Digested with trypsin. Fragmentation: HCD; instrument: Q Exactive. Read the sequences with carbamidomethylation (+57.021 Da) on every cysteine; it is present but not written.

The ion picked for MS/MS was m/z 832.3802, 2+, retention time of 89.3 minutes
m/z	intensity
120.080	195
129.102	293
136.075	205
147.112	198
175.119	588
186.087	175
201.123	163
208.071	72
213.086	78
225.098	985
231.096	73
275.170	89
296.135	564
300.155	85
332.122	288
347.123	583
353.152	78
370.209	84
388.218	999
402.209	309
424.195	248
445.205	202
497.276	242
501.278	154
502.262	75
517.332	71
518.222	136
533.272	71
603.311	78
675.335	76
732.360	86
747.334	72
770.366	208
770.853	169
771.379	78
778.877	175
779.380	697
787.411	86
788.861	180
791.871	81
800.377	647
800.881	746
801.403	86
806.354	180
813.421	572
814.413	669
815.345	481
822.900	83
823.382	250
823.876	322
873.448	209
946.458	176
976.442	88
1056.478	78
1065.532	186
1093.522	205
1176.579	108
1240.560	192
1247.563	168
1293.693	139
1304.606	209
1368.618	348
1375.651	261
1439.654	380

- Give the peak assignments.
  b2 225.098
precursor-CH4SO++ iso1 800.881
precursor-CH4SO++ 800.377
y1 175.119
y7-H2O 813.421
b3 296.135
y13 1439.654
y12 1368.618
y13-CH4SO 1375.651
b5 424.195
y9 1093.522
immonium F 120.080
y10 1240.560
y14++ 788.861
y8 946.458
y6 732.360
b4 353.152

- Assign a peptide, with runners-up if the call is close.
  * SHAGAM(ox)FDVENTVNR (99%)

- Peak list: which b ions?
  b2, b3, b4 and b5.